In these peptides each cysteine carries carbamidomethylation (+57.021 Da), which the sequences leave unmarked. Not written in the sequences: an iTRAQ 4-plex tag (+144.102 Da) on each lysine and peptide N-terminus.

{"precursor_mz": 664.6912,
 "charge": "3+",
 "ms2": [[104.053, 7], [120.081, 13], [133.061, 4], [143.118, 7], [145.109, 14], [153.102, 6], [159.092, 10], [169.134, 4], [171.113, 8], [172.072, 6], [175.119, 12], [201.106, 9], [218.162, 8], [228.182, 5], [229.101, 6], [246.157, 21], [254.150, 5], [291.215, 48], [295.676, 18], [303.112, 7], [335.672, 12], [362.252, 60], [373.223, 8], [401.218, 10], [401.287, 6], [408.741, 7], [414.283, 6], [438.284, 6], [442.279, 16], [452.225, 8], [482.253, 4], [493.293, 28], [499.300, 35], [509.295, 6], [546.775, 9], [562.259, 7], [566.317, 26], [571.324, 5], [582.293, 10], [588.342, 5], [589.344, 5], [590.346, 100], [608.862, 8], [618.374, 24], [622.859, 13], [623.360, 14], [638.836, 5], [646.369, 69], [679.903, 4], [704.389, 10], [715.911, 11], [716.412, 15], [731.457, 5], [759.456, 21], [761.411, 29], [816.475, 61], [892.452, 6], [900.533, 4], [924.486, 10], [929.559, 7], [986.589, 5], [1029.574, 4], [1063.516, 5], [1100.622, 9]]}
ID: TPVGFIGLGNMGNPMAK
How sure: 99%
Molecular formula: C83[13C]6H146N22[15N]2O23S2
Mass error: -2.9 ppm
Bond coverage: 15 of 16
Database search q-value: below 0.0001
Protein match: 3-hydroxyisobutyrate dehydrogenase, mitochondrial (Hibadh, Q99L13)
Protein positions: 39-55
Organism: Mus musculus
Order taken from the database: P2-V3
Fragment matches:
590.346,y4
646.369,b5
816.475,b7
362.252,y2
291.215,y1
499.300,b4
761.411,y6
493.293,y3
618.374,a5
759.456,b6
246.157,b1
295.676,y4^2
442.279,b3
145.109,intact tag
120.081,imm(F)
401.218,int(PVGF)
704.389,y5
1100.622,b10
201.106,int(PM-CO)
218.162,a1
171.113,int(IG)
303.112,int(GNM)
929.559,b8
143.118,int(IG-CO)
104.053,imm(M)
892.452,y7
229.101,int(PM)
172.072,int(GN)
414.283,a3
254.150,int(PVG)
1063.516,y9
986.589,b9
571.324,int(PVGFIG)
731.457,a6

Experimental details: This one is from Mus musculus. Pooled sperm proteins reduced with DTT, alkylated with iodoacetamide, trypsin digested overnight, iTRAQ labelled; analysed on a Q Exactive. Protease: trypsin. Source instrument: Q Exactive.